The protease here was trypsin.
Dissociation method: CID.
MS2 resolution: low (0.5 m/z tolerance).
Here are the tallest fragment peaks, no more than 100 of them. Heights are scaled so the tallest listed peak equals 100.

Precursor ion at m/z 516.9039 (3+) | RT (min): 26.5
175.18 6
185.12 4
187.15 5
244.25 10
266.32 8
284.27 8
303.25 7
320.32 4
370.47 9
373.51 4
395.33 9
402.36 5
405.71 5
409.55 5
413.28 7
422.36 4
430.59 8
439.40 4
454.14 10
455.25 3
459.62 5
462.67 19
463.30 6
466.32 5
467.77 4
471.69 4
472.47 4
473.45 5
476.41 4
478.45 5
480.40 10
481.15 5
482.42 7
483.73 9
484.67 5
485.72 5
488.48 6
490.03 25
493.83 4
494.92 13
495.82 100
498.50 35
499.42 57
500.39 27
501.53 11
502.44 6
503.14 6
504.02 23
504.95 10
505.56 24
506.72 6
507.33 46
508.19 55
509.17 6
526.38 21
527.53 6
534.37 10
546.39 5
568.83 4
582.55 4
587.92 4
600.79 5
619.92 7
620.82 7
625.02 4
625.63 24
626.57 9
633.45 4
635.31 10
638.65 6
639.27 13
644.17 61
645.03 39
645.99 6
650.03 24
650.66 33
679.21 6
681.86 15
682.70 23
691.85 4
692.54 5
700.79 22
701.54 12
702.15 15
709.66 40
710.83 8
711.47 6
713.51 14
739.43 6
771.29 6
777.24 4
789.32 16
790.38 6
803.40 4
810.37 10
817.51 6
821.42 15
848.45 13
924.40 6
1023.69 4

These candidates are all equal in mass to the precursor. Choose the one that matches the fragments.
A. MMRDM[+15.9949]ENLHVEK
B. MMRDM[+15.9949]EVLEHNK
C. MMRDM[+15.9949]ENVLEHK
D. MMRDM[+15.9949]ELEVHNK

MMRDM[+15.9949]ENVLEHK, choice C. The b and y ions that match come to 13 for A, 13 for B, 18 for C and 13 for D.

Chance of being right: 95%
Fragment annotation: 284.27 -> y2; 413.28 -> y3; 526.38 -> y4; 739.43 -> y6; 370.47 -> y6^2+; 508.19 -> y8^2+; 644.17 -> y10^2+; 709.66 -> y11^2+; 534.37 -> b4; 810.37 -> b6; 924.40 -> b7; 462.67 -> b7^2+; 702.15 -> b11^2+; 499.42 -> y8-H2O^2+; 527.53 -> y4 13C